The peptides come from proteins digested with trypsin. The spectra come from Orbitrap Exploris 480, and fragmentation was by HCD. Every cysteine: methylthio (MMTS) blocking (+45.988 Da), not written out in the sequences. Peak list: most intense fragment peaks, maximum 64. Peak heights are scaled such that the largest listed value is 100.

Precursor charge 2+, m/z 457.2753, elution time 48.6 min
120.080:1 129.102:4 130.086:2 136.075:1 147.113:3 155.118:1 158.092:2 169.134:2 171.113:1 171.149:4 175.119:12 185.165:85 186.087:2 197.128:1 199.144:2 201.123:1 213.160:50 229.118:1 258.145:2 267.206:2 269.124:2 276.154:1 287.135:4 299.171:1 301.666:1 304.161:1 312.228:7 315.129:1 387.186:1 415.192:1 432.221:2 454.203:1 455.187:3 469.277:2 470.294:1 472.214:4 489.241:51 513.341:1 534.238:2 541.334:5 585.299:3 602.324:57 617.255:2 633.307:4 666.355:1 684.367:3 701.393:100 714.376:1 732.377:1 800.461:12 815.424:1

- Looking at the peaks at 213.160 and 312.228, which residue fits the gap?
  gap=99.068; residue=valine (V); residue mass=99.068

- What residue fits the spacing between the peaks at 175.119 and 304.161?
  The two peaks differ by 129.042; this matches glutamate (E), residue mass 129.043.

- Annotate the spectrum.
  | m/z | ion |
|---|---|
| 175.119 | y1 |
| 304.161 | y2 |
| 432.221 | y3 |
| 489.241 | y4 |
| 602.324 | y5 |
| 301.666 | y5++ |
| 701.393 | y6 |
| 800.461 | y7 |
| 213.160 | b2 |
| 312.228 | b3 |
| 158.092 | y1-NH3 |
| 287.135 | y2-NH3 |
| 415.192 | y3-NH3 |
| 472.214 | y4-NH3 |
| 585.299 | y5-NH3 |
| 684.367 | y6-NH3 |
| 185.165 | a2 |
| 171.113 | IG internal |
| 171.149 | VV-CO internal |
| 186.087 | GQ internal |
| 199.144 | VV internal |
| 299.171 | IGQ internal |
| 315.129 | GQE internal |

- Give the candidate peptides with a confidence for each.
  1. LVVIGQER (confidence 99%)

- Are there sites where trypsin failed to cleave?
  The peptide contains none.